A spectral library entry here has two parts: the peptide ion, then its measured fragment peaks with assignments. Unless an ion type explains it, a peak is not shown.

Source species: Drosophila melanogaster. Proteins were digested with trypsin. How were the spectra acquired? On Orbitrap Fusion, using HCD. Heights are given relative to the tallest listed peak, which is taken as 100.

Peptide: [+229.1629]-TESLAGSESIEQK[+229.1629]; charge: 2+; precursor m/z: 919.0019
* 230.1698|100 = cleaved tag
* 547.2915|57 = b3
* 660.3754|49 = b4
* 504.3333|47 = y2
* 460.2596|46 = b2
* 376.2749|43 = y1
* 731.4125|42 = b5
* 633.3762|42 = y3
* 1106.5869|37 = y8
* 1177.6243|33 = y9
* 1091.5398|31 = b9
* 632.3806|28 = a4
* 833.4920|27 = y5
* 331.2172|26 = b1
* 1004.5081|26 = b8
* 788.4339|21 = b6
* 1333.6660|18 = b11
* 909.9951|17 = precursor-H2O^2
* 875.4661|16 = b7
* 432.2646|15 = a2
* 1377.7399|14 = y11
* 746.4599|13 = y4
* 303.2223|13 = a1
* 519.2967|13 = a3
* 1049.5660|12 = y7
* 1204.6239|11 = b10
* 1073.5292|10 = b9-H2O
* 962.5344|10 = y6
* 642.3650|10 = b4-H2O
* 1290.7084|9 = y10
* 487.3069|8 = y2-NH3
* 1186.6127|8 = b10-H2O
* 1461.7250|8 = b12
* 529.2809|7 = b3-H2O
* 976.5134|7 = a8
* 1176.6278|7 = a10
* 703.4175|6 = a5
* 1506.7820|6 = y12
* 615.3651|6 = y3-H2O
* 847.4726|6 = a7
* 986.4980|5 = b8-H2O
* 1063.5453|5 = a9
* 857.4552|4 = b7-H2O
* 442.2489|3 = b2-H2O
* 486.3227|3 = y2-H2O
* 1159.6135|3 = y9-H2O
P(correct): 99%

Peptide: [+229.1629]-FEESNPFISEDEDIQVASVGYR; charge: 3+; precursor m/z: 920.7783
* 836.3965|100 = b5
* 1080.5168|22 = b7
* 652.3397|21 = y6
* 879.4667|20 = y8
* 722.3539|16 = b4
* 751.4078|15 = y7
* 992.5500|15 = y9
* 635.3221|15 = b3
* 581.3026|15 = y5
* 395.2026|14 = y3
* 230.1696|13 = cleaved tag
* 217.1329|13 = internal PF-CO
* 808.4022|13 = a5
* 1568.7214|11 = y14 isotope
* 175.1186|10 = y1
* 506.2798|9 = b2
* 1193.6007|9 = b8
* 1567.7200|9 = y14
* 704.3432|8 = b4-H2O
* 818.3873|8 = b5-H2O
* 360.1027|8 = internal DED
* 1052.5221|8 = a7
* 1107.5763|8 = y10
* 136.0755|8 = imm. Y
* 1351.6450|8 = y12
* 245.0761|7 = internal ED
* 933.4496|7 = b6
* 1236.6185|7 = y11
* 245.1277|6 = internal PF
* 494.2705|6 = y4
* 332.1079|6 = internal SED
* 217.0814|5 = internal ES
* 377.2375|5 = b1
* 378.1763|5 = y3-NH3
* 201.1229|3 = internal IS
* 1165.6073|3 = a8
* 158.0921|3 = y1-NH3
* 607.3268|3 = a3
* 338.1815|3 = y2
* 189.0866|3 = internal ES-CO
* 862.4370|3 = y8-NH3
* 1480.6892|3 = y13
P(correct): 99%

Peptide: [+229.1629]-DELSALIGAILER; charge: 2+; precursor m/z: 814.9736
* 858.4745|100 = b6
* 745.3907|92 = b5
* 474.2382|81 = b2
* 175.1185|78 = y1
* 1042.6223|59 = y10
* 345.1959|58 = b1
* 1099.6160|50 = b9
* 1155.7054|46 = y11
* 1284.7479|44 = y12
* 1028.5796|39 = b8
* 674.3536|39 = b4
* 587.3220|37 = b3
* 230.1695|35 = cleaved tag
* 971.5585|34 = b7
* 446.2433|33 = a2
* 658.3864|32 = y6
* 771.4700|26 = y7
* 955.5908|24 = y9
* 884.5536|24 = y8
* 805.9673|20 = precursor-H2O^2
* 400.2175|19 = y3-NH3
* 1212.6991|16 = b10
* 727.3807|15 = b5-H2O
* 559.3271|15 = a3
* 287.1340|13 = y2-NH3
* 717.3962|12 = a5
* 242.1491|12 = internal IGA
* 417.2443|11 = y3
* 830.4794|11 = a6
* 513.3016|10 = y4-NH3
* 656.3437|10 = b4-H2O
* 355.2329|9 = internal ALIG
* 158.0921|8 = y1-NH3
* 243.1331|8 = internal EL
* 304.1604|8 = y2
* 1266.7367|7 = y12-H2O
* 530.3278|6 = y4
* 601.3649|6 = y5
* 646.3594|6 = a4
* 215.1384|5 = internal EL-CO
* 1071.6222|5 = a9
* 1325.7820|4 = b11
* 840.4656|4 = b6-H2O
* 284.1958|4 = internal LIG
P(correct): 99%

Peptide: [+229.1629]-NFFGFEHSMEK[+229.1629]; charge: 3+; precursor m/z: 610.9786
* 723.3895|100 = y4
* 230.1697|76 = cleaved tag
* 695.3699|73 = b4
* 971.4804|66 = b6
* 376.2747|64 = y1
* 636.3574|55 = y3
* 842.4380|52 = b5
* 505.3172|43 = y2
* 120.0806|39 = imm. F
* 814.4436|35 = a5
* 491.2804|33 = b2
* 638.3479|26 = b3
* 344.2122|25 = b1
* 943.4861|23 = a6
* 555.2745|16 = b7^2 isotope
* 860.4479|14 = y5
* 554.7729|13 = b7^2
* 463.2858|13 = a2
* 421.7220|12 = y5-H2O^2
* 430.7274|11 = y5^2
* 589.7847|9 = b8-H2O^2 isotope
* 705.3788|9 = y4-H2O
* 598.2891|7 = b8^2
* 487.3068|7 = y2-H2O
* 589.2839|7 = b8-H2O^2
P(correct): 99%